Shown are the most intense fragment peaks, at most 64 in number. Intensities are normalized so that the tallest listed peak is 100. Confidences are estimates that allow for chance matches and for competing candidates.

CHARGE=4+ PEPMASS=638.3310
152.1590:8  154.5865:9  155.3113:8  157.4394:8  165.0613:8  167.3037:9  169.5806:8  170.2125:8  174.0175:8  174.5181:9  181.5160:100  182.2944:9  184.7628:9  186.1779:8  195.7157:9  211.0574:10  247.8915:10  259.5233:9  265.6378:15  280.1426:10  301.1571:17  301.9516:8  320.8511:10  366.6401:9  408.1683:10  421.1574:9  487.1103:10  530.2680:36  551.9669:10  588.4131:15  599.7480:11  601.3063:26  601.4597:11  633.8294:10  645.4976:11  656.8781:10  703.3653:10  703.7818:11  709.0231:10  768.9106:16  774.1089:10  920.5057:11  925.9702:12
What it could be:
1. QVDKLQSHVTSAQLSGNGVAPGGSGR	60%
Interpreted peaks:
  530.2680 y(6)+
  265.6378 y(6)++
  601.3063 y(7)+
  301.1571 y(7)++
  925.9702 b(18)++
  633.8294 parent-H2O++++

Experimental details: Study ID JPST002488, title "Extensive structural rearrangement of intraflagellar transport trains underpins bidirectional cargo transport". Sample source (organism): Chlamydomonas reinhardtii. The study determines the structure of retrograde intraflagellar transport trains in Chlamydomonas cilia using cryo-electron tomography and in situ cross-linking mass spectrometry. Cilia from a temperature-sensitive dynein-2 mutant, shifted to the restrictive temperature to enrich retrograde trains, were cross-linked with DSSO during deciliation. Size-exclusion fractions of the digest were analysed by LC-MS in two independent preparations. Recorded for this sample: strain: CC-4422 (dhc1b-3, mt+); genotype: dhc1b-3 temperature-sensitive dynein-2 heavy chain mutant; material: cilia; treatment: 34 °C for 10 hours, in situ DSSO cross-linking; medium: Tris-acetate-phosphate (TAP); extract: DSSO cross-linked peptides, size exclusion chromatography fraction; fraction: SEC C4. Peptides were produced with trypsin as the protease. For these measurements the instrument was Orbitrap Eclipse.